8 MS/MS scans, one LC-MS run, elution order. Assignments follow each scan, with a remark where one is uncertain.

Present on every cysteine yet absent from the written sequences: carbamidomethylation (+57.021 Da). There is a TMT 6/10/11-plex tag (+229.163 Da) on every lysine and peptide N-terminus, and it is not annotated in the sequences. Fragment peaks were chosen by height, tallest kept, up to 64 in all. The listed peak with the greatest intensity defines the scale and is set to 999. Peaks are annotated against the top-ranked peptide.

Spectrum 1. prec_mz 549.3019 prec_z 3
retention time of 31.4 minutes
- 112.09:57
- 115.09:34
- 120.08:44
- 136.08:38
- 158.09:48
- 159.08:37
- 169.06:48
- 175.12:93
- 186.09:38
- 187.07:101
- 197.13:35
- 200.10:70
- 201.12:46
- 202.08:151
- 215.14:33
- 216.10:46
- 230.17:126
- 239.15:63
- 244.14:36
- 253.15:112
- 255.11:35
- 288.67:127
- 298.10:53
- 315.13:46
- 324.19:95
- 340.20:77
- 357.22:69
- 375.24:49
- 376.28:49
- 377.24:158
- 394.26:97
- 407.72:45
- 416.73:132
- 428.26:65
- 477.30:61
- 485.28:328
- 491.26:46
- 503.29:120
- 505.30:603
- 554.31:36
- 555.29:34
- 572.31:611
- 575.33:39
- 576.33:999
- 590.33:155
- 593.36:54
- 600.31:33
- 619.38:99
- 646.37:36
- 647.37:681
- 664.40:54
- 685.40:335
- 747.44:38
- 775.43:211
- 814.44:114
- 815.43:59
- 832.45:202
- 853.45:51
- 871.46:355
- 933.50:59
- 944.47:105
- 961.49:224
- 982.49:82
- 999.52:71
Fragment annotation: none
Candidate peptides: unassigned

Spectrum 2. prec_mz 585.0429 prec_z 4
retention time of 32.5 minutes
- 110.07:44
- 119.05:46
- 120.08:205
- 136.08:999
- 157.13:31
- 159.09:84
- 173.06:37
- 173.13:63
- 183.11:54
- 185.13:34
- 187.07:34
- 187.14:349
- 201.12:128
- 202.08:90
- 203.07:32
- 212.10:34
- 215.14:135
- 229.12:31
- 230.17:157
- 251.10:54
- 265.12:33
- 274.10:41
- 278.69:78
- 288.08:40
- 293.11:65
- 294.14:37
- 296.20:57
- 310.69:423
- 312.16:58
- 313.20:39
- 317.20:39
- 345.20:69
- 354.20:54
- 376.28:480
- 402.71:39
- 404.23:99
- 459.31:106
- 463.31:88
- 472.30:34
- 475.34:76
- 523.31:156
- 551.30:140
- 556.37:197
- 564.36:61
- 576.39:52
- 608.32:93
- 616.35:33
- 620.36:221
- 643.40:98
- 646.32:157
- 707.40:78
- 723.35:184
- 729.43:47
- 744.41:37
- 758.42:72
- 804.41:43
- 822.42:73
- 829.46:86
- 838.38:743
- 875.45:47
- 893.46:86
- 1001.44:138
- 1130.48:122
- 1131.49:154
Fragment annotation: 120.08 F immonium; 136.08 Y immonium; 157.13 int(IA-28); 173.06 int(GD); 173.13 int(VT-28); 183.11 int(VT-18); 185.13 int(IA); 187.07 int(AD); 187.14 int(TI-28); 201.12 int(VT); 203.07 int(DS); 215.14 int(TI); 229.12 int(EV); 230.17 cleaved tag; 265.12 int(YE-28); 274.10 int(ADS); 278.69 y3-64^2; 288.08 int(GDD); 293.11 int(YE); 310.69 y3^2; 317.20 b1; 345.20 y4-18^2; 354.20 y4^2; 376.28 y1; 402.71 y5-18^2; 404.23 b2; 459.31 y2-64; 523.31 y2; 551.30 b3; 556.37 y3-64; 608.32 b4; 620.36 y3; 643.40 y4-64; 707.40 y4; 723.35 b5; 758.42 y5-64; 804.41 y5-18; 822.42 y5; 829.46 y6-64; 838.38 b6; 875.45 y6-18; 893.46 y6; 1001.44 b7; 1130.48 b8; 1131.49 b8 M+1
Candidate peptides:
  SSFGDDYEVTIADSPM(+15.99)K isolated at M+1 [near certain, 99%]
PTMs: oxidation on M16; Calculated monoisotopic mass: 2335.1295 Da; Intensity explained: 85%; Backbone bonds with an ion: 14 of 16

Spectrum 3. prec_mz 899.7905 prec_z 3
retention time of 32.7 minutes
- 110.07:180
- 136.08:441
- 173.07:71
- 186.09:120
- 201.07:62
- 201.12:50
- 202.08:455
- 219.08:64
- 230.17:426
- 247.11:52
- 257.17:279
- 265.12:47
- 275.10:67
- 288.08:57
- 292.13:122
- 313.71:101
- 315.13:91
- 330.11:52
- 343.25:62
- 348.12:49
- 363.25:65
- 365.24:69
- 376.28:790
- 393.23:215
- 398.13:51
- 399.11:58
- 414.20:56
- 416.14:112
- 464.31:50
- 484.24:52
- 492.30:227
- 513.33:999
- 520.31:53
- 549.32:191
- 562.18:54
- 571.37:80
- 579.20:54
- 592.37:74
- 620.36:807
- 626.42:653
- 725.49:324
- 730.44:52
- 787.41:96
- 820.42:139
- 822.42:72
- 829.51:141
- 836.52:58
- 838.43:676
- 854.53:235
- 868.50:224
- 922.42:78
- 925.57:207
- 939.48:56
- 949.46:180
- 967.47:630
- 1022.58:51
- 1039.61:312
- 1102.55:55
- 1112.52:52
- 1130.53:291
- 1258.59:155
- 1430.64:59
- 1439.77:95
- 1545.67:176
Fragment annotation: 110.07 H immonium; 136.08 Y immonium; 186.09 int(QG); 230.17 cleaved tag; 257.17 y2^2; 288.08 int(GDD); 292.13 int(YQ); 313.71 y3^2; 315.13 int(NAE); 330.11 int(W(+31.99)E-18); 348.12 int(W(+31.99)E); 363.25 y4^2; 365.24 a1; 376.28 y1; 393.23 b1; 414.20 int(DINA); 416.14 int(QGDD); 464.31 a2; 492.30 b2; 513.33 y2; 520.31 y7^2; 549.32 b3; 592.37 a4; 620.36 b4; 626.42 y3; 725.49 y4; 820.42 b5-18; 836.52 y5-18; 838.43 b5; 854.53 y5; 925.57 y6; 939.48 a6; 949.46 b6-18; 967.47 b6; 1022.58 y7-17; 1039.61 y7; 1102.55 a7; 1112.52 b7-18; 1130.53 b7; 1258.59 b8; 1430.64 b10; 1439.77 y11; 1545.67 b11
Candidate peptides:
  YVGAW(+31.99)EYQGDDINAEVLHK [very likely, 90%]
PTMs: dioxidation on W5; Calculated monoisotopic mass: 2696.3488 Da; Intensity explained: 84%; Backbone bonds with an ion: 17 of 18

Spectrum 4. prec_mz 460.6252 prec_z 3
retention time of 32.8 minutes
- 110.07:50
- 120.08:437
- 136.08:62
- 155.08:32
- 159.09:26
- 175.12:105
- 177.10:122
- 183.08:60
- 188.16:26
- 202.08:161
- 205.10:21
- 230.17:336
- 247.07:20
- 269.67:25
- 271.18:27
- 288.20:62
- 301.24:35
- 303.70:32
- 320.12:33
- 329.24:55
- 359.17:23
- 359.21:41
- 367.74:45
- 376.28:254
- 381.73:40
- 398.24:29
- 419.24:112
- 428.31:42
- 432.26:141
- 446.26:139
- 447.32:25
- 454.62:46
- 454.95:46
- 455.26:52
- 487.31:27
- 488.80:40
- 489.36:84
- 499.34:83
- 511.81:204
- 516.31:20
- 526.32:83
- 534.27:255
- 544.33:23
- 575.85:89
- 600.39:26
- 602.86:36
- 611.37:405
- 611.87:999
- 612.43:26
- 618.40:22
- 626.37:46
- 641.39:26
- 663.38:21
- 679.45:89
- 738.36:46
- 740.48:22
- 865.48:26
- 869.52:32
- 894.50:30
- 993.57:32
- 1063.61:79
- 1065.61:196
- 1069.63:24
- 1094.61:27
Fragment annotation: 230.17 cleaved tag; 301.24 a1; 329.24 b1; 376.28 y1; 428.31 b2; 432.26 y5-18^2; 454.62 precursor-18^3; 454.95 precursor-17^3; 489.36 y2; 499.34 b3; 526.32 y7^2; 612.43 b4; 740.48 b5
Candidate peptides:
  VVAIQEIK + a sodium ion in place of a proton (+21.982 Da) (site open) [very likely, 90%]

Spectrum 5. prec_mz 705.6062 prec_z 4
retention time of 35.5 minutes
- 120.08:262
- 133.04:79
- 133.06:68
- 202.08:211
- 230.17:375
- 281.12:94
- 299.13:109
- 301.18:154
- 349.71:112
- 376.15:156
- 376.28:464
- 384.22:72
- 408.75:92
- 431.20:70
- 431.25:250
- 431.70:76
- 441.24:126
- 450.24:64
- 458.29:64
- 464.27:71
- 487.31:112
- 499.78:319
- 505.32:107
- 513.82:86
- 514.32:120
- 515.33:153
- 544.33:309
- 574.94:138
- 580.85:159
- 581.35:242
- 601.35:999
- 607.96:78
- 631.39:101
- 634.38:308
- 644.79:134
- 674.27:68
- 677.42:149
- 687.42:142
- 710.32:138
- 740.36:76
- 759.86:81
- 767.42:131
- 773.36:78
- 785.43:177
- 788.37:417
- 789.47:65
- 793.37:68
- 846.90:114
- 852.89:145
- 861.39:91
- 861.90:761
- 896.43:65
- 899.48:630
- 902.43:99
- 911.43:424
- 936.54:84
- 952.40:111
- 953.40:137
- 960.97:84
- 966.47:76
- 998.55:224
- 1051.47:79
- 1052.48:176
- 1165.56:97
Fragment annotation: 120.08 F immonium; 230.17 cleaved tag; 281.12 int(PSN-18); 299.13 int(PSN); 376.28 y1; 431.25 b2; 544.33 b3; 601.35 b4; 644.79 y9-17^2; 710.32 y11^2; 759.86 y12^2; 767.42 b6-18; 785.43 b6; 788.37 y13^2; 852.89 y14-18^2; 861.90 y14^2; 899.48 b7; 902.43 y15-18^2; 911.43 y15^2; 960.97 y16^2; 998.55 b8
Candidate peptides:
  SNLGPSNVVFGVGGNAVNSYNEK with a calcium ion in place of two protons (+37.947 Da) (unlocalised) [very likely, 90%]

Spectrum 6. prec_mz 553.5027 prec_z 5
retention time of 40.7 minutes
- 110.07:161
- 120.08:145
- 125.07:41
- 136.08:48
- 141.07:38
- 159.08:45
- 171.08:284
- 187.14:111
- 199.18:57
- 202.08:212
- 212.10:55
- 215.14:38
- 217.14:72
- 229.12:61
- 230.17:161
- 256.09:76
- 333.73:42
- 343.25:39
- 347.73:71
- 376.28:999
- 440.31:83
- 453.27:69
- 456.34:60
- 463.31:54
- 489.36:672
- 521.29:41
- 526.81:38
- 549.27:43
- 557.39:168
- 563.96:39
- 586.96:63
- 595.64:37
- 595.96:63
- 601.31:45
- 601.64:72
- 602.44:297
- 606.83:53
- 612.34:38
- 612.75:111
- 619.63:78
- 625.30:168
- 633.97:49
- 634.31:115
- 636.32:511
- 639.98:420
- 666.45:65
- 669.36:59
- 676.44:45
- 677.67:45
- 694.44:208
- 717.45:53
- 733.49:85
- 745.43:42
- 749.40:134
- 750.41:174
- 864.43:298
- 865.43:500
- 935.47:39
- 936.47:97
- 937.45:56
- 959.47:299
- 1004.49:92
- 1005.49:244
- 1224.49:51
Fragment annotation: 110.07 H immonium; 120.08 F immonium; 187.14 int(IT-28); 212.10 int(PN); 215.14 int(IT); 229.12 int(DI); 230.17 cleaved tag; 343.25 b1; 347.73 b4^2; 376.28 y1; 453.27 b6^2; 456.34 b2; 489.36 y2; 526.81 b7^2; 557.39 b3; 602.44 y3; 606.83 y8^2; 612.34 b9^2; 666.45 a4; 669.36 b10^2; 676.44 b4-18; 694.44 b4; 733.49 y4; 959.47 b15^2
Candidate peptides:
  IITHPNFNGNTLDNDIMLIK plus a sodium ion in place of a proton (+21.982 Da), site not determined [very likely, 90%]

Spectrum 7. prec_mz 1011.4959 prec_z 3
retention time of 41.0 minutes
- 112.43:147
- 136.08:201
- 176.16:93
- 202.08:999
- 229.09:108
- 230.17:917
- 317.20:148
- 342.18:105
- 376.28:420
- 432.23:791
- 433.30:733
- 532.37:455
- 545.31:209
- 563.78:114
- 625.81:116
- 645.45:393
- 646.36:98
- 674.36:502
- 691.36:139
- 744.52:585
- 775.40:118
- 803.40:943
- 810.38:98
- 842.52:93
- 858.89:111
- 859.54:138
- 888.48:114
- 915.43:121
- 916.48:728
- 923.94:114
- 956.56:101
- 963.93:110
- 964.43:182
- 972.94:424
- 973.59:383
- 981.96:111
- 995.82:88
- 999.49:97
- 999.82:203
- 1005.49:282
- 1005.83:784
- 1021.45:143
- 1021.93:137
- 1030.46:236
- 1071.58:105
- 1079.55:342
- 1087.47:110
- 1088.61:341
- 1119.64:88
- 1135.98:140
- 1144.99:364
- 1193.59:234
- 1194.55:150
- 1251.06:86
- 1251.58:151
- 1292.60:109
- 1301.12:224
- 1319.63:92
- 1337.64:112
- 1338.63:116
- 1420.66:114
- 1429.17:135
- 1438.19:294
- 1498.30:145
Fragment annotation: 136.08 Y immonium; 229.09 int(NN); 230.17 cleaved tag; 317.20 b1; 342.18 int(LNN); 376.28 y1; 432.23 b2; 433.30 y2; 532.37 y3; 545.31 b3; 645.45 y4; 646.36 a4; 674.36 b4; 744.52 y5; 775.40 a5; 803.40 b5; 842.52 y6-17; 859.54 y6; 888.48 a6; 916.48 b6; 956.56 y7-17; 973.59 y7; 1005.49 precursor-18^3; 1005.83 precursor-17^3; 1071.58 y8-17; 1079.55 b7; 1088.61 y8; 1193.59 b8; 1301.12 y21^2; 1319.63 b10-18; 1337.64 b10
Candidate peptides:
  SDLEEIYNGSLNNLDDNDVLVGK and a calcium ion in place of two protons (+37.947 Da), position not fixed by the fragments [very likely, 90%]

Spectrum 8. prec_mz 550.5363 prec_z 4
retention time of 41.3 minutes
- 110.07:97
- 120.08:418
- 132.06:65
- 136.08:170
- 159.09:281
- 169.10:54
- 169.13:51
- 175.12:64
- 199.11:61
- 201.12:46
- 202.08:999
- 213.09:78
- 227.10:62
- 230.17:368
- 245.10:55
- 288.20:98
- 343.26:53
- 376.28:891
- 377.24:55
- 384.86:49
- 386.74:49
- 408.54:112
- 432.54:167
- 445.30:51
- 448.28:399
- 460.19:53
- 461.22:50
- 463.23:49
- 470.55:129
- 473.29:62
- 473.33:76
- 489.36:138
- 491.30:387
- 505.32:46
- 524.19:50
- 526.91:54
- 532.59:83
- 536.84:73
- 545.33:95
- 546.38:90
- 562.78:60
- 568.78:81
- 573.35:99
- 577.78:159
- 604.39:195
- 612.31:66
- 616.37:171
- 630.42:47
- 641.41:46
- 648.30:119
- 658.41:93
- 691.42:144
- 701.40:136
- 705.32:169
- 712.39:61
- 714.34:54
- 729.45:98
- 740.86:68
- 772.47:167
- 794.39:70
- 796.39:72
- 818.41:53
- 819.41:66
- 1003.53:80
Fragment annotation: 120.08 F immonium; 159.09 W immonium; 169.10 int(AP); 201.12 int(SL); 230.17 cleaved tag; 376.28 y1; 377.24 b1; 386.74 y5-18^2; 448.28 b2; 473.29 y2-18; 491.30 y2; 545.33 b3; 568.78 y8-18^2; 577.78 y8^2; 604.39 y3; 630.42 a4; 658.41 b4; 691.42 y4; 714.34 y10^2; 772.47 y5-18
Candidate peptides:
  FAPLNSWPDNVSLDK + a potassium ion in place of a proton (+37.956 Da) (site open) [very likely, 90%]

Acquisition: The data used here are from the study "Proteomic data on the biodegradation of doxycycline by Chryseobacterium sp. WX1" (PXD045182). Sample species: Chryseobacterium sp. P567. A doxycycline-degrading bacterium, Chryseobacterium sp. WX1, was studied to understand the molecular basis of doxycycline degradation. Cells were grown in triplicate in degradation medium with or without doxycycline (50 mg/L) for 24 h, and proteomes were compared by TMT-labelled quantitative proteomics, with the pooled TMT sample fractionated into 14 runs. Experimental condition: strain: WX1; material: cells; time: 24 h; medium: doxycycline degradation medium. Cleavage enzyme: trypsin. Mass spectrometer Orbitrap Exploris 480, fragmentation HCD.